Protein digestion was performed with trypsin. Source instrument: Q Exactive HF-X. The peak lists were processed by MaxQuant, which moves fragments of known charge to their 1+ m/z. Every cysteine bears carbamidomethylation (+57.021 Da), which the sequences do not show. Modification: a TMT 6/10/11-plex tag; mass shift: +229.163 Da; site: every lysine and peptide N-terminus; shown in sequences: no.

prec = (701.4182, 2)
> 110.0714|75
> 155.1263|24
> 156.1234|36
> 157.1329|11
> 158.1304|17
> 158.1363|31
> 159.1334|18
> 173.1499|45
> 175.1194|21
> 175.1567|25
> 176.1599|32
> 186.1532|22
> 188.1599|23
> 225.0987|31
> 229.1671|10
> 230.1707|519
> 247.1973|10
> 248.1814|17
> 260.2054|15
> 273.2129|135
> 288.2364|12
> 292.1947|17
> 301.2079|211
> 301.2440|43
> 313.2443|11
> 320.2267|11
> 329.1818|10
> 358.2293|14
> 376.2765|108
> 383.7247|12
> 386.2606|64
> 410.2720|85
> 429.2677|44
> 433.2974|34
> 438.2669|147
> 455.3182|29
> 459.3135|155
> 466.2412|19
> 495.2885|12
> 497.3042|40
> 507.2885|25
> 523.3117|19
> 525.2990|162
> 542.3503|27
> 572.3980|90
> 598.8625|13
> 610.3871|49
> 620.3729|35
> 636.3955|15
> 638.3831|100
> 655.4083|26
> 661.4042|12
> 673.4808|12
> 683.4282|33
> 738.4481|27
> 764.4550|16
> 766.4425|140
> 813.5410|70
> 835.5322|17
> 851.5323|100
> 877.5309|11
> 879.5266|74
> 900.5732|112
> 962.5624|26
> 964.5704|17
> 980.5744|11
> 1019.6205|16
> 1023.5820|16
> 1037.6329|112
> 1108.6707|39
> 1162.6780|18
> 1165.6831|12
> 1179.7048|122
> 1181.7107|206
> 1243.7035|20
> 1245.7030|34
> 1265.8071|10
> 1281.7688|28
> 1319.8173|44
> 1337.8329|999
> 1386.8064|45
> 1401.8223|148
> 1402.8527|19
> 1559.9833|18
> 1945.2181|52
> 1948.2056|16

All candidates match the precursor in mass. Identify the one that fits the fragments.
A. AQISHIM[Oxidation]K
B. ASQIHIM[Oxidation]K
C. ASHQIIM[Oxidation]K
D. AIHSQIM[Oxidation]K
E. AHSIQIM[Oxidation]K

E, namely AHSIQIM[Oxidation]K. Matched b and y ion counts: 9 for A, 7 for B, 9 for C, 9 for D and 13 for E.

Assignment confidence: 99%
Ion assignments: {"110.0714": "Imm-H", "230.1707": "whole tag", "273.2129": "a1+", "301.2079": "b1+", "329.1818": "internal-SIQ", "376.2765": "y1+", "383.7247": "b5++", "410.2720": "a2+", "438.2669": "b2+", "459.3135": "y2-CH4SO+", "466.2412": "internal-HSIQ", "497.3042": "a3+", "507.2885": "b3-H2O+", "523.3117": "y2+", "525.2990": "b3+", "572.3980": "y3-CH4SO+", "610.3871": "a4+", "620.3729": "b4-H2O+", "636.3955": "y3+", "638.3831": "b4+", "738.4481": "a5+", "764.4550": "y4+", "766.4425": "b5+", "813.5410": "y5-CH4SO+", "851.5323": "a6+", "877.5309": "y5+", "879.5266": "b6+", "900.5732": "y6-CH4SO+", "962.5624": "b7-CH4SO+", "964.5704": "y6+", "1037.6329": "y7-CH4SO+", "1401.8223": "parent+"}